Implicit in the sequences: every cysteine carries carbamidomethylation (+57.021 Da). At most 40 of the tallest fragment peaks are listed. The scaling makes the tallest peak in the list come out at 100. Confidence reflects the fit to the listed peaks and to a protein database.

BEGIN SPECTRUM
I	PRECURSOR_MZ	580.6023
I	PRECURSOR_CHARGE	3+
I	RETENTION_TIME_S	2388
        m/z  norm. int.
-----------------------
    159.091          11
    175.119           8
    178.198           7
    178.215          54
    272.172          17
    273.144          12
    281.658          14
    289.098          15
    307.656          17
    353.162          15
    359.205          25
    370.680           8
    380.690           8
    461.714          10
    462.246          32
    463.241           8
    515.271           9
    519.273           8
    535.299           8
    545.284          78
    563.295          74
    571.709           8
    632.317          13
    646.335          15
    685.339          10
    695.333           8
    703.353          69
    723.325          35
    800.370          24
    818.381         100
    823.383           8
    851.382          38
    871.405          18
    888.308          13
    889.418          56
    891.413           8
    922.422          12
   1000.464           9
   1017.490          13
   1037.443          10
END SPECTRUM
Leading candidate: RFSATCQADGTWSPR
Confidence in the match: 99%
PTMs: only the fixed ones
Molecular formula: C73H110N24O24S
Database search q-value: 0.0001
Residues the ladder does not order: R1-A4
Annotated peaks: 159.09 immonium W; 175.12 y(1); 272.17 y(2); 273.14 y(4)++; 289.10 int. CQ; 353.16 b(6)-H2O++; 359.21 y(3); 461.71 b(8)++; 462.25 b(4); 535.30 a(5); 545.28 y(4); 563.30 b(5); 646.34 y(5); 685.34 y(6)-H2O; 695.33 a(6); 703.35 y(6); 723.33 b(6); 800.37 y(7)-H2O; 818.38 y(7); 851.38 b(7); 871.41 y(8)-H2O; 889.42 y(8); 922.42 b(8); 1037.44 b(9)

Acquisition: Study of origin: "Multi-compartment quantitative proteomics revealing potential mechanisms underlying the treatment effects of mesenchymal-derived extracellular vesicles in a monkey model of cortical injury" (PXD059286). Biological source: Macaca mulatta. The proteins underwent trypsin digestion. The measurements used Orbitrap Fusion Lumos as the mass spectrometer and HCD for fragmentation.